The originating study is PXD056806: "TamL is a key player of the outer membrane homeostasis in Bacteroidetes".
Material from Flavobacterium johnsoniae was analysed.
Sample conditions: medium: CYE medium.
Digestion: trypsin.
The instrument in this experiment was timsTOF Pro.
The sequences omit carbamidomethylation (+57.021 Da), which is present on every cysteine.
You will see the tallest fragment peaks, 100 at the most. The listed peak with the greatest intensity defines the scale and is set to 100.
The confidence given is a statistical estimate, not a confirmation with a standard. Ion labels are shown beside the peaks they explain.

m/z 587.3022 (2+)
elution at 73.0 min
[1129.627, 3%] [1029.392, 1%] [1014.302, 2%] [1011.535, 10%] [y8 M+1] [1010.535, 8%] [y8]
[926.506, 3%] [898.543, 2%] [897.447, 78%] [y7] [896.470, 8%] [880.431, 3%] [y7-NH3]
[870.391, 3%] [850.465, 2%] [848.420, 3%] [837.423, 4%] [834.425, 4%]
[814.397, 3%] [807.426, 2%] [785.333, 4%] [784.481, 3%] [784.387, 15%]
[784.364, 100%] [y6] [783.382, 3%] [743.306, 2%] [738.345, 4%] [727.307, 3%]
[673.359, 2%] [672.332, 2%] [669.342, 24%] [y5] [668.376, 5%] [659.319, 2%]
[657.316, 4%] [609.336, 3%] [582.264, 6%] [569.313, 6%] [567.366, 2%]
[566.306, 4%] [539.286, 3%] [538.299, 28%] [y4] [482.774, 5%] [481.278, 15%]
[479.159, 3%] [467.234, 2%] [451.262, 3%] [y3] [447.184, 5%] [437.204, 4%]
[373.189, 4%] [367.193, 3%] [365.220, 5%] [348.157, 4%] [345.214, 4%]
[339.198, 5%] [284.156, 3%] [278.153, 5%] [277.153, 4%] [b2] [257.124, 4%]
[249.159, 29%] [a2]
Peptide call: YLLDMSYLR (prob. 0.99)
PTMs: none | Monoisotopic mass: 1172.5900 Da | Precursor mass error: -0.1 ppm | Backbone bonds with an ion: 6 of 8 | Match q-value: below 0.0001 | Observed mass: 1172.590 Da | Stretches of unproven order: Y7-R9